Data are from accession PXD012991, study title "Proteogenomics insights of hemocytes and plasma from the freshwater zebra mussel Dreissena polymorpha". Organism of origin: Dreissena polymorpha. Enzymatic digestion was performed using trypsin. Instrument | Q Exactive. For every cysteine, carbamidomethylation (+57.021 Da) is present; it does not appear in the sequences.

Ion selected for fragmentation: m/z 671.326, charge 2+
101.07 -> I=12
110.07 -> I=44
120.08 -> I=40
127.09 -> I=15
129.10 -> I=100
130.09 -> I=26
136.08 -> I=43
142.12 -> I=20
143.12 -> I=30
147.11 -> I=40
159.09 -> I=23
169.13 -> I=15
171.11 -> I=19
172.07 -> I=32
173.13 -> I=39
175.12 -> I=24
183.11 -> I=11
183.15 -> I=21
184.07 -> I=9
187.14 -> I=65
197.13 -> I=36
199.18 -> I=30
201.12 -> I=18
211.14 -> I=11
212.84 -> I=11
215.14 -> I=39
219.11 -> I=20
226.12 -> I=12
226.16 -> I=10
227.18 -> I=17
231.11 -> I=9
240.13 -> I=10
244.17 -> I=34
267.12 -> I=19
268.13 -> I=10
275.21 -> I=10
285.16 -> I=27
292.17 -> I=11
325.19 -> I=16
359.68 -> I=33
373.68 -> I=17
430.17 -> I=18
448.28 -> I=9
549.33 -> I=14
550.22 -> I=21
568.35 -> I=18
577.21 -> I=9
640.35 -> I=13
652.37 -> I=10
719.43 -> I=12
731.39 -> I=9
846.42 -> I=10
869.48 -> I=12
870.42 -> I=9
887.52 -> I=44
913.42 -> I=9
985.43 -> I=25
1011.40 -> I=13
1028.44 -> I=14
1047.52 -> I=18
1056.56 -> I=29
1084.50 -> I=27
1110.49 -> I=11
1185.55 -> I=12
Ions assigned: y1 147.11, y2 275.21, y5 652.37, b5 577.21, y1-H2O 129.10, y1-NH3 130.09, a2 231.11, Imm-Q 101.07, Imm-F 120.08, Imm-Y 136.08
Possible sequences:
* (pyro)-QFNGM(ox)IDVYKK: probable, 90%
Modifications: cyclisation to pyroglutamate on the N-terminus and oxidation on M5
Monoisotopic mass: 1340.6435 Da
Explained intensity: 21%
Backbone bonds with an ion: 4 of 10
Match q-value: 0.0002
Order taken from the database: Q1-M5, D7-Y9